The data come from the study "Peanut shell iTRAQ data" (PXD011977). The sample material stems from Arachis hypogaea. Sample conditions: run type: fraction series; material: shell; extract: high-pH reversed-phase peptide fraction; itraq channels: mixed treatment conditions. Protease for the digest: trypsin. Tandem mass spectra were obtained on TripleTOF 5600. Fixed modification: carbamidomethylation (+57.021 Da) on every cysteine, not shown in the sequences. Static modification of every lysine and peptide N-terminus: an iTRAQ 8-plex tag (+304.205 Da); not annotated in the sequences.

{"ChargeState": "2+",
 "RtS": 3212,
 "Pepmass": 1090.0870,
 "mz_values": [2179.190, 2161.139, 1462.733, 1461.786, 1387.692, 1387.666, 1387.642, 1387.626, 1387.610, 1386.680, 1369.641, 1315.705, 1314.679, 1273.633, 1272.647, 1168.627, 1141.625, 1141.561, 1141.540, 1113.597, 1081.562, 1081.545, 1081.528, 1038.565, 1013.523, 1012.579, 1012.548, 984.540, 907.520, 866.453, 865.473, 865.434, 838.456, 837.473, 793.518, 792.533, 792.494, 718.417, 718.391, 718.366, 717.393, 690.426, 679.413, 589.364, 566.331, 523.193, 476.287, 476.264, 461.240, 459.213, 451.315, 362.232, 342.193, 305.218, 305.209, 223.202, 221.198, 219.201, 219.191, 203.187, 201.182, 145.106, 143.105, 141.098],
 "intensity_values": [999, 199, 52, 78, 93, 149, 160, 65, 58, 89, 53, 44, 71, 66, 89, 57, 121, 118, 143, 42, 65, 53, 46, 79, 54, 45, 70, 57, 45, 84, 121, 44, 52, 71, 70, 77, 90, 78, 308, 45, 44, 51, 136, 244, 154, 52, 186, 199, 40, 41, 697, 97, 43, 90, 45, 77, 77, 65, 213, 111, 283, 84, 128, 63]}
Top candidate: GNLEFFEMDLLDK, probability 99%
Modifications: only the fixed ones; Chemical formula: C85[13C]14H155N21[15N]2O29S; Precursor mass error: +4.7 ppm; Share of listed intensity explained: 38%; Bonds covered: 11 of 12; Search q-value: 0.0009; Observed mass: 2178.159 Da
What each peak is:
305.209,cleaved tag
362.232,b1
451.315,y1
566.331,y2
589.364,b3
679.413,y3
718.391,b4
792.494,y4
837.473,a5
865.473,b5
907.520,y5
984.540,a6
1012.548,b6
1038.565,y6
1081.562,parent-NH3²⁺
1141.561,b7
1272.647,b8
1314.679,y8
1369.641,b9-H2O
1387.642,b9
1461.786,y9